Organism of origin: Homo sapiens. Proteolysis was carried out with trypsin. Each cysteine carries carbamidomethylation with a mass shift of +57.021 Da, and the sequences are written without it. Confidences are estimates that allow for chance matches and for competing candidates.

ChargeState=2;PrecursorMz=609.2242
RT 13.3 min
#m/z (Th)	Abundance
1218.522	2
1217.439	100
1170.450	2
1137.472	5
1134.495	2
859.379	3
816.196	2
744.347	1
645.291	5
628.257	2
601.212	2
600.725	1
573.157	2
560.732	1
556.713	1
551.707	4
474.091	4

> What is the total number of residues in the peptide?
8 residues long.

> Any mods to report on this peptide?
Yes, modified as follows: phosphorylation on Y2 and phosphorylation on Y5.

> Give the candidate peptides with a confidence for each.
DY[+79.9663]DVY[+79.9663]ARR
Certainty: firm

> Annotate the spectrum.
474.091	b3
551.707	y7++
573.157	b4
628.257	y4-NH3
645.291	y4
744.347	y5
816.196	b5
859.379	y6
1217.439	prec

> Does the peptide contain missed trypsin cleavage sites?
1: after R7.